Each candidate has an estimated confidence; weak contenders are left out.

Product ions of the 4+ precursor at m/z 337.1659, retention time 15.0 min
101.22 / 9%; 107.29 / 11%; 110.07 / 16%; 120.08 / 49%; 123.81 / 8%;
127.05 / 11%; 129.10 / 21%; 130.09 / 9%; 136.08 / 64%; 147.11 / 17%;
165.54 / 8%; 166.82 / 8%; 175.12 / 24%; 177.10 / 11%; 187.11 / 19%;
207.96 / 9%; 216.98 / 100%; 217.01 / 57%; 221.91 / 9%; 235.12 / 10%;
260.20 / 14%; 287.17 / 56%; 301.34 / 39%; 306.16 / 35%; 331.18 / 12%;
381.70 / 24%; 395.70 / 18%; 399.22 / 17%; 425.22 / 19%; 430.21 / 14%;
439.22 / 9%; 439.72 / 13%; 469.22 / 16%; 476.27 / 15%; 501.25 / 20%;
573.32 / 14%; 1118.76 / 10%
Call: FRSRNESYMR [99%]
Bond coverage: 5 of 9 | From protein: Disks large-associated protein 1 (Dlgap1, Q9D415) | Species: Mus musculus
Fragment annotation: {"Imm-Y": 136.08, "Imm-F": 120.08, "y2": 306.16, "y1": 175.12, "b6 2+": 395.70, "y3": 469.22, "b7-H2O 2+": 430.21, "b5 2+": 331.18, "y3 2+": 235.12, "b7 2+": 439.22}

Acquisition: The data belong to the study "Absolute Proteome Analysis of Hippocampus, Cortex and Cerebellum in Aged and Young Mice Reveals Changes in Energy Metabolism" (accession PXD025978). The analysed material came from Mus musculus. Conditions of this sample: strain: C57BL/10J; extract: SDS lysate, MED FASP LysC and trypsin digest. Digestion protease: trypsin. Mass spectrometer: Q Exactive HF. Fragmentation method: HCD.